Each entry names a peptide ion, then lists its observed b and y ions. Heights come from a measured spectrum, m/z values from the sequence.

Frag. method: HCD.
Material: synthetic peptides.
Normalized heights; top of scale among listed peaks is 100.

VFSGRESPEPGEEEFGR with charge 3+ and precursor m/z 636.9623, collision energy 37
175.119 16 y1
232.140 10 y2
247.144 12 b2
334.176 2 b3
379.209 33 y3
460.709 34 y8²⁺
508.251 22 y4
547.299 4 b5
617.273 2 y11²⁺
637.294 39 y5
676.341 4 b6
763.373 17 b7
766.337 20 y6
788.355 10 y14²⁺
823.358 86 y7
831.871 73 y15²⁺
905.406 31 y16²⁺
920.411 100 y8
989.469 72 b9
1049.453 4 y9
1143.543 2 b11
1146.506 9 y10
1233.538 5 y11
1362.581 2 y12

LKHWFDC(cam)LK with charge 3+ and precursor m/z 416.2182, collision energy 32
147.113 60 y1
190.126 3 b3²⁺
242.186 28 b2
260.197 35 y2
283.166 6 b4²⁺
356.700 2 b5²⁺
379.245 23 b3
414.214 11 b6²⁺
420.228 80 y3
434.705 2 y6²⁺
494.229 8 b7²⁺
503.234 94 y7²⁺
535.254 86 y4
565.325 7 b4
567.282 27 y8²⁺
682.323 100 y5
712.393 5 b5
827.420 5 b6
868.402 96 y6
987.451 12 b7
1005.461 25 y7

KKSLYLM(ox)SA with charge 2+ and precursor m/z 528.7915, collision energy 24
177.087 96 y2
257.197 19 b2
324.122 65 y3
344.229 7 b3
437.206 41 y4
440.752 100 b7²⁺
457.313 38 b4
484.268 79 b8²⁺
600.270 24 y5
620.377 49 b5
713.354 19 y6
733.461 77 b6
800.386 10 y7
880.496 96 b7
928.481 15 y8

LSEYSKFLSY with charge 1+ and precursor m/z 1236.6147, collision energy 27
201.123 4 b2
269.113 2 y2
330.166 14 b3
493.229 15 b4
580.261 15 b5
657.361 24 y5
708.356 33 b6
744.393 18 y6
855.425 100 b7
907.456 9 y7
968.509 96 b8
1036.499 5 y8
1055.541 38 b9
1123.531 3 y9

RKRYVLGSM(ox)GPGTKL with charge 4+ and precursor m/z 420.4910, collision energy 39
132.102 22 y1
221.156 12 b3²⁺
258.163 41 y5²⁺
260.197 62 y2
302.688 9 b4²⁺
352.222 41 b5²⁺
361.245 16 y3
408.764 22 b6²⁺
418.266 50 y4
437.275 81 b7²⁺
480.791 100 b8²⁺
515.319 41 y5
572.340 22 y6
582.819 6 b10²⁺

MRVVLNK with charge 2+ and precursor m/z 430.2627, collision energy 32
147.113 47 y1
243.646 3 b4²⁺
261.156 30 y2
286.692 1 y5²⁺
288.149 20 b2
357.210 4 b6²⁺
374.240 8 y3
387.217 20 b3
473.308 2 y4
486.286 96 b4
572.377 23 y5
599.370 100 b5
713.413 64 b6
728.478 1 y6

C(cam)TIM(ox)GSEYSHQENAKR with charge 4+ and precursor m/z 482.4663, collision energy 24
175.119 5 y1
244.651 5 y4²⁺
262.086 28 b2
294.823 5 y7³⁺
323.834 7 y8³⁺
373.201 5 y6²⁺
375.170 17 b3
378.188 22 y9³⁺
421.202 5 y10³⁺
441.731 32 y7²⁺
450.213 18 y11³⁺
469.220 43 y12³⁺
485.247 63 y8²⁺
488.294 2 y4
518.232 60 y13³⁺
522.205 13 b4
555.927 100 y14³⁺
566.778 95 y9²⁺
579.227 10 b5
589.609 10 y15³⁺
617.337 5 y5
631.300 60 y10²⁺
666.259 3 b6
674.816 15 y11²⁺
703.326 60 y12²⁺
745.395 12 y6
776.844 30 y13²⁺
795.301 10 b7

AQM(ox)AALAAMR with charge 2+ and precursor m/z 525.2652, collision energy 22
175.119 5 y1
200.103 69 b2
306.159 7 y2
347.138 24 b3
377.197 16 y3
418.175 15 b4
425.717 36 y8²⁺
448.234 28 y4
489.213 15 b5
489.747 16 y9²⁺
561.318 32 y5
602.297 10 b6
632.355 34 y6
673.334 6 b7
703.392 55 y7
744.371 3 b8
850.427 100 y8
875.411 2 b9

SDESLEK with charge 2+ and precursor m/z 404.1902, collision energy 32
147.113 67 y1
203.066 92 b2
276.155 76 y2
332.109 30 b3
389.239 36 y3
419.141 3 b4
476.271 90 y4
605.314 100 y5
720.341 62 y6